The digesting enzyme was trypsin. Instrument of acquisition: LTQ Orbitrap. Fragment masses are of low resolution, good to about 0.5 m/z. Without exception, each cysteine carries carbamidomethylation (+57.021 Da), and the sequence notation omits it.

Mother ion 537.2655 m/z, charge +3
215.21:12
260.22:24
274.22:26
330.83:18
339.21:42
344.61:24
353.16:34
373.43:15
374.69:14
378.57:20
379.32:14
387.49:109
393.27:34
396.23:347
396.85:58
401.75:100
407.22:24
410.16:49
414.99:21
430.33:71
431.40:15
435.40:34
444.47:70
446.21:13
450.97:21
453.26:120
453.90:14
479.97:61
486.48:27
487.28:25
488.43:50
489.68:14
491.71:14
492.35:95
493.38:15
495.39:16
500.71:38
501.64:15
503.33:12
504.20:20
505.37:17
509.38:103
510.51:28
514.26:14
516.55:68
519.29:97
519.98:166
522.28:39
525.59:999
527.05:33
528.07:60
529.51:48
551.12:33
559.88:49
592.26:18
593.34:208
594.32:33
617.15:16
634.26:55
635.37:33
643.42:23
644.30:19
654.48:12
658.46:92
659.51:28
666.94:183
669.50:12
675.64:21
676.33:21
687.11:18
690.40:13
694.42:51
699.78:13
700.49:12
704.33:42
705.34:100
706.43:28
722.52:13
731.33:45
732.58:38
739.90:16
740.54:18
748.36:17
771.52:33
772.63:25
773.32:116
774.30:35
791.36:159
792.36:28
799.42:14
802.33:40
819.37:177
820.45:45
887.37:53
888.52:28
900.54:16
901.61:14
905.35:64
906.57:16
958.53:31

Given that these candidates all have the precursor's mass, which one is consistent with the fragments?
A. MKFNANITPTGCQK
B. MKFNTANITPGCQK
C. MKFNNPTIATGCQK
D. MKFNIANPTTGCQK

Answer: D

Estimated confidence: 0.99
Peak assignments: 260.22 -> b2; 396.23 -> y7^2+; 407.22 -> b3; 410.16 -> b7^2+; 453.26 -> y8^2+; 492.35 -> y4; 493.38 -> y4 iso1; 504.20 -> b4-NH3; 509.38 -> b9^2+; 559.88 -> b10^2+; 593.34 -> y5 or y11-H2O^2+; 634.26 -> b5; 666.94 -> y12-H2O^2+; 705.34 -> b6; 706.43 -> b6 iso1; 773.32 -> y7-H2O; 791.36 -> y7; 792.36 -> y7 iso1; 819.37 -> b7; 820.45 -> b7 iso1; 905.35 -> y8